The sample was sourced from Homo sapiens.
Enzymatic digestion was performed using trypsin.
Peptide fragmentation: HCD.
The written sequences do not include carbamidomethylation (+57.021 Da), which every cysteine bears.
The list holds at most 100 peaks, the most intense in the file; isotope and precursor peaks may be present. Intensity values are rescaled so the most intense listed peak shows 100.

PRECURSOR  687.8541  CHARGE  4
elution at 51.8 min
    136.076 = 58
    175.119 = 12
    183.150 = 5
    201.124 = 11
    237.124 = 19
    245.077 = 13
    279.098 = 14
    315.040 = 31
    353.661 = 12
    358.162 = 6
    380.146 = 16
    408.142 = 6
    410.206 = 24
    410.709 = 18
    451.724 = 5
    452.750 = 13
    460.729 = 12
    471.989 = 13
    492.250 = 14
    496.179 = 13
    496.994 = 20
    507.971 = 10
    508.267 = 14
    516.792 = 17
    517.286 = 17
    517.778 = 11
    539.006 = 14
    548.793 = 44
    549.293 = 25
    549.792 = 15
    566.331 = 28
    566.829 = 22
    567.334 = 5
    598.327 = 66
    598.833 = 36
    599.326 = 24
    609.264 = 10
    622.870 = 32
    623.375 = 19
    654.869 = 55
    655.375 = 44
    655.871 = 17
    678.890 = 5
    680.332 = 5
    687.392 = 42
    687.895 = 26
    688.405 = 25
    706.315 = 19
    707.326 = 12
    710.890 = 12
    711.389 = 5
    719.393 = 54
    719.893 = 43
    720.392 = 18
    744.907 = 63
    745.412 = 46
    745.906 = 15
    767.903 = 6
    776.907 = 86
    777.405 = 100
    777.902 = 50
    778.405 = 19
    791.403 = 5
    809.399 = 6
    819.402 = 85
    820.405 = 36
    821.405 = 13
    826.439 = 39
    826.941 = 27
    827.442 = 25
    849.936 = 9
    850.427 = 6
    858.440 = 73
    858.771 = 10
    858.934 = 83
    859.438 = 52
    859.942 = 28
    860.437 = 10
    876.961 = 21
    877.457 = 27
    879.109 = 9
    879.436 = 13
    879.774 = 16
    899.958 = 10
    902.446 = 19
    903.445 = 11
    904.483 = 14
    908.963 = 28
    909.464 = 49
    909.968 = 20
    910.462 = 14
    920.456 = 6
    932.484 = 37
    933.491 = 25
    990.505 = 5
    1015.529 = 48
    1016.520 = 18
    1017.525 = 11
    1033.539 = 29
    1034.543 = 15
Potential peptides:
1. IPIHNEDITYDELVLM[Oxidation]MQRVFR [tentative, 50%]
2. IPIHNEDITYDELVLMM[Oxidation]QRVFR [tentative, 45%]
Too few site-determining ions to place the modification firmly.
Organism: Homo sapiens
Annotated peaks, taking the likeliest candidate: 136.076 -> imm Y, 175.119 -> y1, 183.150 -> a2, 245.077 -> ED internal, 279.098 -> YD internal, 358.162 -> EDI internal, 380.146 -> TYD internal, 408.142 -> YDE internal, 410.206 -> b7^2, 410.709 -> b7^2 iso1, 492.250 -> y7^2, 496.179 -> HNED internal, 508.267 -> b9-H2O^2, 516.792 -> y8-CH4SO^2, 548.793 -> y8^2, 549.293 -> y8^2 iso1, 549.792 -> y8^2 iso2, 566.331 -> y9-CH4SO^2, 566.829 -> y9-CH4SO^2 iso1, 567.334 -> y9-CH4SO^2 iso2, 598.327 -> y9^2, 598.833 -> y9^2 iso1, 622.870 -> y10-CH4SO^2, 623.375 -> y10-CH4SO^2 iso1, 654.869 -> y10^2, 655.375 -> y10^2 iso1, 655.871 -> y10^2 iso2, 687.392 -> y11-CH4SO^2, 687.895 -> y11-CH4SO^2 iso1, 706.315 -> PIHNED internal, 719.393 -> y11^2, 719.893 -> y11^2 iso1, 720.392 -> y11^2 iso2, 744.907 -> y12-CH4SO^2, 745.412 -> y12-CH4SO^2 iso1, 767.903 -> y12-H2O^2, 776.907 -> y12^2, 777.405 -> y12^2 iso1, 777.902 -> y12^2 iso2, 778.405 -> y12^2 iso3, 791.403 -> a7, 819.402 -> b7, 820.405 -> b7 iso1, 821.405 -> b7 iso2, 826.439 -> y13-CH4SO^2, 826.941 -> y13-CH4SO^2 iso1, 827.442 -> y13-CH4SO^2 iso2, 858.440 -> y13^2, 858.934 -> y13^2 iso1, 859.438 -> y13^2 iso2, 859.942 -> y13^2 iso3, 876.961 -> y14-CH4SO^2, 877.457 -> y14-CH4SO^2 iso1, 879.109 -> y21^3, 879.436 -> y21^3 iso1, 879.774 -> y21^3 iso2, 899.958 -> y14-H2O^2, 908.963 -> y14^2, 909.464 -> y14^2 iso1, 909.968 -> y14^2 iso2, 910.462 -> y14^2 iso3, 932.484 -> b8, 933.491 -> b8 iso1, 1015.529 -> b9-H2O, 1033.539 -> b9, 1034.543 -> b9 iso1